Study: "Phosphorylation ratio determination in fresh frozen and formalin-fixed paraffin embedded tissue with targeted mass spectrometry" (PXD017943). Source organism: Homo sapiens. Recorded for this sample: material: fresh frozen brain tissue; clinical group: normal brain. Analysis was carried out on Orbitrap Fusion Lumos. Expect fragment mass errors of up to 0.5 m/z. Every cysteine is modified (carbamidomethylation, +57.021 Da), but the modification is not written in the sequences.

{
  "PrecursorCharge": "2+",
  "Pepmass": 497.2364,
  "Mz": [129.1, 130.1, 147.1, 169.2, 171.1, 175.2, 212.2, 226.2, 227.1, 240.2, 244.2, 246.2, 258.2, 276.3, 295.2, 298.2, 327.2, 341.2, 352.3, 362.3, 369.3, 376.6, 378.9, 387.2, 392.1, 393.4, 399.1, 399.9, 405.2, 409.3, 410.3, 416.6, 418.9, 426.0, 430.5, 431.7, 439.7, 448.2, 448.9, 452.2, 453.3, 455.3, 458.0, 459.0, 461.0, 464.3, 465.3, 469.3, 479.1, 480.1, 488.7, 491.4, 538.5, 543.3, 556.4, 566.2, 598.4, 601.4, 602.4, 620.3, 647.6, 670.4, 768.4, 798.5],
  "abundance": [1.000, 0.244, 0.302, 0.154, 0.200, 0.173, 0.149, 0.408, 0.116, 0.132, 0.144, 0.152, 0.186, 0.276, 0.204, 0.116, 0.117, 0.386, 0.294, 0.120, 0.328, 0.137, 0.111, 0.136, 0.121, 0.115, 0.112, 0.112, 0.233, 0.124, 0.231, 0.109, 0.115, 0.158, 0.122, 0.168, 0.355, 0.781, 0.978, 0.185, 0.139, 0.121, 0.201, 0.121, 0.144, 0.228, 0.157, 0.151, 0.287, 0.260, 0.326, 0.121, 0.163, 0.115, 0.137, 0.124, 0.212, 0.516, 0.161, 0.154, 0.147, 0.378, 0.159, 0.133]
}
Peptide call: SPIT[Phospho]SSPPK
Confidence: fairly confident
Alternatives: EKS[Phospho]LDPPK (doubtful)
Mass error: +0.3 ppm
Bonds covered: 6 of 8
Stretches of unproven order: S1-I3
Fragment matches, taking the likeliest candidate: 129.1 -> y1-H2O, 448.2 -> parent-H3PO4^2+, 226.2 -> y2-H2O, 341.2 -> y3, 488.7 -> parent-H2O^2+, 147.1 -> y1, 479.1 -> b4, 598.4 -> y6-H3PO4, 244.2 -> y2, 566.2 -> b5, 298.2 -> b3